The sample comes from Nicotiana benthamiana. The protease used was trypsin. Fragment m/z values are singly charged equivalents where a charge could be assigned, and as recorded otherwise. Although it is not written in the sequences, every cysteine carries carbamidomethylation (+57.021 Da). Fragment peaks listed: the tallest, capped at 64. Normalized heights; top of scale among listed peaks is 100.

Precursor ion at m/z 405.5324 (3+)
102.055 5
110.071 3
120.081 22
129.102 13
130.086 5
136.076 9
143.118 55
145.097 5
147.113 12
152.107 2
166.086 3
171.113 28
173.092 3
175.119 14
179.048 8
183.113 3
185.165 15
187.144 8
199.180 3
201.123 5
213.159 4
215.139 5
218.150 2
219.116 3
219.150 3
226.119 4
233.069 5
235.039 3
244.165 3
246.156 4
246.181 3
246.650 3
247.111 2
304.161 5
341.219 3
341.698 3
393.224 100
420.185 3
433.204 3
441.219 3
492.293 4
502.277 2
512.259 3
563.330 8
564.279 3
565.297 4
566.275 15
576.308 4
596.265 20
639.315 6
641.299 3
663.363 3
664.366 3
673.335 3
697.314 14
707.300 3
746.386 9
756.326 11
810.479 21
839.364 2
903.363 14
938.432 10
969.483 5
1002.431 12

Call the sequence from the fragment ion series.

A neutral mass of 1213.575 Da follows from the precursor at m/z 405.5324 with charge 3+.

Reading from the C-terminal end, the y series starts at water plus a proton (19.018):
y1 175.119: +156.101 = R
y2 304.161: +129.042 = E
y3 441.219: +137.058 = H
y4 512.259: +71.040 = A
y5 641.299: +129.040 = E
y6 756.326: +115.027 = D
y7 903.363: +147.037 = M(+15.99)
y8 1002.431: +99.068 = V
MH+ minus the last y ion: 212.15 = maybe L/I + V; order not shown

Together the steps give [212.15]VM[Oxidation]DEAHER, with each open stretch written as its mass.

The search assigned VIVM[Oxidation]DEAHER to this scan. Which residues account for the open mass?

212.15: VI, 212.152 by calculation
Its calculated mass is 1213.576 Da, and the precursor gives 1213.575.

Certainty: 0.99
Ion assignments:
m/z 102.055: Imm-E
m/z 110.071: Imm-H
m/z 175.119: y1
m/z 185.165: a2
m/z 213.159: b2
m/z 304.161: y2
m/z 441.219: y3
m/z 512.259: y4
m/z 641.299: y5
m/z 756.326: y6
m/z 839.364: y7-CH4SO
m/z 903.363: y7
m/z 938.432: y8-CH4SO
m/z 1002.431: y8